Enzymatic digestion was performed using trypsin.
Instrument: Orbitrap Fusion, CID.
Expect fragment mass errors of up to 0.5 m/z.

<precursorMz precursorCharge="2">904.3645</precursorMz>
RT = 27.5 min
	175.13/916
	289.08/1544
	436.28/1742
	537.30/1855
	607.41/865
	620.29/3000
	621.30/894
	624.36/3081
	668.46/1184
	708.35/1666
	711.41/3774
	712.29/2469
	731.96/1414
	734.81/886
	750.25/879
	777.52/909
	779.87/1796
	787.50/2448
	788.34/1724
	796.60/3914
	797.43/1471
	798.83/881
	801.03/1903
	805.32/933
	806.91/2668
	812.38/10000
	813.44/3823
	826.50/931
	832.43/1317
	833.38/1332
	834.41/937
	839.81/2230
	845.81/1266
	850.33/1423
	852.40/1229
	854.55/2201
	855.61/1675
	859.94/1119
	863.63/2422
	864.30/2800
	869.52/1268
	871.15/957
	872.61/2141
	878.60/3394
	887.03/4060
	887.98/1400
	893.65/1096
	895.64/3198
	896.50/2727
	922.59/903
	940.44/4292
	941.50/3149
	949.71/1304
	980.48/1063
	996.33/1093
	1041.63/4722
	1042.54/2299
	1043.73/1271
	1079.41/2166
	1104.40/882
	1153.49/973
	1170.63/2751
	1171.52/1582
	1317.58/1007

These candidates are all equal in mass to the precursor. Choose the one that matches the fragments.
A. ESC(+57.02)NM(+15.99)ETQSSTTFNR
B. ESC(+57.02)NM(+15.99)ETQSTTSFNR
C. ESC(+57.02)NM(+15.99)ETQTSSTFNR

C. Matched b and y ion counts: 12 for A, 12 for B and 14 for C.

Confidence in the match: very high
Explained peaks: y1 = 175.13 | y2 = 289.08 | y3 = 436.28 | y4 = 537.30 | y5 = 624.36 | y6 = 711.41 | y7 = 812.38 | y8 = 940.44 | y9 = 1041.63 | y10 = 1170.63 | y11 = 1317.58 | y13++ = 796.60 | b8 = 996.33 | b5-H2O = 620.29 | b6-NH3 = 750.25 | b7-H2O = 850.33 | b9-H2O = 1079.41 | parent-H2O++ = 895.64 | y7 isotope = 813.44 | y8 isotope = 941.50 | y9 isotope = 1042.54 | y10 isotope = 1171.52